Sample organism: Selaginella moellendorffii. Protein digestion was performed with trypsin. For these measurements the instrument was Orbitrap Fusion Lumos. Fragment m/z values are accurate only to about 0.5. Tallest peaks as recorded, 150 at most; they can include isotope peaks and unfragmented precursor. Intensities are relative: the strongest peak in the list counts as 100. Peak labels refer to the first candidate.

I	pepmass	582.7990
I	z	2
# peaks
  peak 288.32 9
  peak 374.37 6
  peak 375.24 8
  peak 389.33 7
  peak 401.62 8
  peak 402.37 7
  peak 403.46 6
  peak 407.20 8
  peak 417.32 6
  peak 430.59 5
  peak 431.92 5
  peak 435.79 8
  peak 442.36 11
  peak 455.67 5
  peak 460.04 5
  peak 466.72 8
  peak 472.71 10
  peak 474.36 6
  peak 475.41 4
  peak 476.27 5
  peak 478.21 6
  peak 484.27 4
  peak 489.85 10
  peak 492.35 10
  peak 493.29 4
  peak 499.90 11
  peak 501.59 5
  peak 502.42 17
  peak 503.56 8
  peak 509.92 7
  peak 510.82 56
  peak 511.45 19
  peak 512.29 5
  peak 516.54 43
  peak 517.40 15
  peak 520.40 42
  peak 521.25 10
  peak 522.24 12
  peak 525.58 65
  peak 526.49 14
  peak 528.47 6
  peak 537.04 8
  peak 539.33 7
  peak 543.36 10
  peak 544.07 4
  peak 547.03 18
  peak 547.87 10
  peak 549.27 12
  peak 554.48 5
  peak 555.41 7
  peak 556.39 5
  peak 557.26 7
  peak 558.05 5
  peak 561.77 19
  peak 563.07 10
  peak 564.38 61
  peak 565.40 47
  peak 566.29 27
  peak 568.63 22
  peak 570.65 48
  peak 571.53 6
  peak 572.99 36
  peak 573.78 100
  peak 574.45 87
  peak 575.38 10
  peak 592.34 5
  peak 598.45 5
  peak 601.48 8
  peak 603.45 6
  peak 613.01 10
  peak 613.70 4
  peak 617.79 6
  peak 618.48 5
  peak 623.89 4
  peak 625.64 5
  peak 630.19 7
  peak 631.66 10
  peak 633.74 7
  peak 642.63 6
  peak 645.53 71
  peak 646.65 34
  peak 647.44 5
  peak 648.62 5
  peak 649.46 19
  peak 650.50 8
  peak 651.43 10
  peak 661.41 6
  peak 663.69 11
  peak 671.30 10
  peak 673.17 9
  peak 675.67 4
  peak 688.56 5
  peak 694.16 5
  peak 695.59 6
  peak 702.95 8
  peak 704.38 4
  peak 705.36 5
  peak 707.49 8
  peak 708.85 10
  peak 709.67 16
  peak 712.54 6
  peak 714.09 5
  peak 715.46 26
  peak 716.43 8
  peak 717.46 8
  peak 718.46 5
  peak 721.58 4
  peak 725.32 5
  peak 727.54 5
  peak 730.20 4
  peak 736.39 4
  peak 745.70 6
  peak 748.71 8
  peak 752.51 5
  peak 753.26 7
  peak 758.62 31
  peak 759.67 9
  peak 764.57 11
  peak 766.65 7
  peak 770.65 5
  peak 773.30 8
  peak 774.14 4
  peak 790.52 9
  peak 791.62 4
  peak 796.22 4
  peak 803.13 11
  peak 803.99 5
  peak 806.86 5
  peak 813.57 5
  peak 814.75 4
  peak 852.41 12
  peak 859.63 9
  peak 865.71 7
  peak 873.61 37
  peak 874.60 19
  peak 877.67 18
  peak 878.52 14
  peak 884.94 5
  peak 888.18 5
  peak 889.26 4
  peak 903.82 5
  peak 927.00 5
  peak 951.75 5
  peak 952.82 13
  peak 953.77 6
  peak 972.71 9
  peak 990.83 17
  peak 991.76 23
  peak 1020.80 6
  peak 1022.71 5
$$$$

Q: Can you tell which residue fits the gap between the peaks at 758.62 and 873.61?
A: Taking the difference yields 114.99, in agreement with aspartate (D), residue mass 115.03.

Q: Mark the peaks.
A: y2+ 288.32, b4-H2O+ 389.33, b4+ 407.20, b5-H2O+ 502.42, y8++ 510.82, y4+ 516.54, y4+ M+1 517.40, b5+ 520.40, b5+ M+1 521.25, precursor-H2O++ 573.78, y5+ 645.53, y5+ M+1 646.65, b6+ 649.46, b6+ M+1 650.50, y6+ 758.62, y6+ M+1 759.67, b8-H2O+ 859.63, y7+ 873.61, y7+ M+1 874.60, b9-H2O+ 972.71

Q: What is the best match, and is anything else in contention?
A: GSFDLEDLLR
Est. probability: 99%

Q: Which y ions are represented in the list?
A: y2, y4, y5, y6, y7 and y8.